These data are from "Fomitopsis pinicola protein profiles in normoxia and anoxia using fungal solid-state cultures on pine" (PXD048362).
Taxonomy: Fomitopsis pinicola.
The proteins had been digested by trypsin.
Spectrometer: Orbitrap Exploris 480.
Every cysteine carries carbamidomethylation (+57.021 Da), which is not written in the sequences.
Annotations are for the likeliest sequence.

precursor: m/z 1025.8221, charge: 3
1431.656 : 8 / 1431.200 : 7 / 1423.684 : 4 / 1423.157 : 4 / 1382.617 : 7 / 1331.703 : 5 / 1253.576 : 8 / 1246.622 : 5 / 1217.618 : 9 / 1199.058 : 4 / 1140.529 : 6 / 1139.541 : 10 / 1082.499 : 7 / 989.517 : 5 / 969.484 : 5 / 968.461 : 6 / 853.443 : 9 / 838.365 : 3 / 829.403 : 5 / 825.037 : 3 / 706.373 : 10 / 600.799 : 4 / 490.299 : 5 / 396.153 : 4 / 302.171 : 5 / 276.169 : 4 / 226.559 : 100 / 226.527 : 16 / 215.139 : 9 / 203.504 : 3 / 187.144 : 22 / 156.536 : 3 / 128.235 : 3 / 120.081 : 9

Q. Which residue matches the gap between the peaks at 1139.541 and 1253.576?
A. The spacing of 114.035 matches asparagine (N), whose residue mass is 114.043.

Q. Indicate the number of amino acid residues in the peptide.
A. Residues: 27.

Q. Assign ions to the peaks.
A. a2 187.144, y10 1139.541, y6 706.373, y7 853.443, b11 1217.618, imm(F) 120.081, b2 215.139, y11 1253.576, y12 1382.617, y8 968.461, b3 302.171, y4 490.299, y2 276.169, b11-NH3²⁺ 600.799

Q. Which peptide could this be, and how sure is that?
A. TLSSQQSTRVEIESFENGNDFSETLTR, probability 0.99

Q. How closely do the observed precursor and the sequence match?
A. With a calculated m/z of 1025.8216, the error comes to +0.5 ppm.

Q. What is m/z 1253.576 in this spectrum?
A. The annotation at m/z 1253.576 is y11, which stands for the last 11 residues (NGNDFSETLTR), charge 1+.

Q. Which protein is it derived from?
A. non-chaperonin molecular chaperone ATPase (FOMPIDRAFT_1054958, S8DPM8, Fomitopsis schrenkii), residues 296 to 322.

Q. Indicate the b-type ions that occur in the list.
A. b2, b3 and b11.